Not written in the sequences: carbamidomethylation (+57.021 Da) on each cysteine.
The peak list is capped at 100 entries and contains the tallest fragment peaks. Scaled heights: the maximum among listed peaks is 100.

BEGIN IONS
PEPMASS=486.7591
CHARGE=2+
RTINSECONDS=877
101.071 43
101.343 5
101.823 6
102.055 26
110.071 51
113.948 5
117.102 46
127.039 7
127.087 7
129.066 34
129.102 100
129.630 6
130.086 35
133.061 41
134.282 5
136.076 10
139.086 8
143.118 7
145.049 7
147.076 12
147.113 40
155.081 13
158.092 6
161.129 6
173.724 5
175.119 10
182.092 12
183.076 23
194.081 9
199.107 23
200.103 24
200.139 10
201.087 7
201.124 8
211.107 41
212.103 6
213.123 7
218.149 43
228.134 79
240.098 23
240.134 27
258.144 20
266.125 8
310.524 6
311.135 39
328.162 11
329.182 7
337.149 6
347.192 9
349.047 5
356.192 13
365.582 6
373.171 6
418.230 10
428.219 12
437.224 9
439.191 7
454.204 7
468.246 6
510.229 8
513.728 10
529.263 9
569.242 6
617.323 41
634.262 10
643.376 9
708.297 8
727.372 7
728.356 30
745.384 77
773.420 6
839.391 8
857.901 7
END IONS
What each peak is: 101.071 [imm Q] | 102.055 [imm E] | 129.102 [y1-H2O] | 130.086 [y1-NH3] | 147.113 [y1] | 200.139 [a2] | 201.124 [y2-NH3] | 211.107 [b2-NH3] | 218.149 [y2] | 228.134 [b2] | 328.162 [int(QQA)] | 329.182 [y3-H2O] | 347.192 [y3] | 356.192 [b3] | 418.230 [y4] | 428.219 [y8-H2O 2+] | 437.224 [y8 2+] | 529.263 [y5-NH3] | 617.323 [y6] | 727.372 [y7-H2O] | 728.356 [y7-NH3] | 745.384 [y7]
Best match: VQQAQAEAK - high, 99%
Formula: C40H69N13O15
Monoisotopic mass: 971.5036 Da
Error: +0.0 ppm
Matched intensity: 50%
Backbone bonds with an ion: 7 of 8
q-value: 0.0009
Taxon: Brugia malayi
Stretches of unproven order: A4-Q5

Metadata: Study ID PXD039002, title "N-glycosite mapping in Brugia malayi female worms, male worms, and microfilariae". The origin of the sample is Brugia malayi. The sample: material: whole worms; time: adult female; treatment: PNGase F deglycosylation in 18O water; extract: total tryptic peptides (no enrichment). Protein digestion was performed with trypsin. The spectra come from Q Exactive, and fragmentation was by HCD.